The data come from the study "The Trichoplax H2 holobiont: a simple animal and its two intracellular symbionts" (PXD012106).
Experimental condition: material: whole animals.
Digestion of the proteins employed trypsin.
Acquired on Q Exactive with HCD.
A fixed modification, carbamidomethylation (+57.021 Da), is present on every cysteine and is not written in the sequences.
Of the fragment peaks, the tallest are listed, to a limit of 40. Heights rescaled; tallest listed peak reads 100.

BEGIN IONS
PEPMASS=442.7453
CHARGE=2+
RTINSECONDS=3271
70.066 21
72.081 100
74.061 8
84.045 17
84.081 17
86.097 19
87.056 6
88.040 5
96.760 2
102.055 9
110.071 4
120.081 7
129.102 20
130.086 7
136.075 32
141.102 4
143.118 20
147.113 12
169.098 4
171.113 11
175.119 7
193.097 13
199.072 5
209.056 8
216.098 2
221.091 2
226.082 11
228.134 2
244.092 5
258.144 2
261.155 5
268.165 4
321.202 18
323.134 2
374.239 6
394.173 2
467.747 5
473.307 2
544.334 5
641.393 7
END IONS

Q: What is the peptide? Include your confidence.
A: ENPAVLNK, probability 99%

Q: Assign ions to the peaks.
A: 70.066 is imm P, 72.081 is imm V, 84.045 is imm E-18, 84.081 is imm K-17, 86.097 is imm L/I, 87.056 is imm N, 102.055 is a1, 129.102 is y1-18, 130.086 is y1-17, 141.102 is internal PA-28, 143.118 is internal AV-28, 147.113 is y1, 169.098 is internal PA, 171.113 is internal AV, 216.098 is a2, 226.082 is b2-18, 228.134 is internal LN, 244.092 is b2, 261.155 is y2, 268.165 is internal PAV, 321.202 is y6^2+, 323.134 is b3-18, 374.239 is y3, 394.173 is b4-18, 473.307 is y4, 641.393 is y6

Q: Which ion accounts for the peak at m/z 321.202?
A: m/z 321.202 = y6^2+; the last 6 residues (PAVLNK), charge 2+.

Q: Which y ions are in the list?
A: y1, y2, y3, y4 and y6.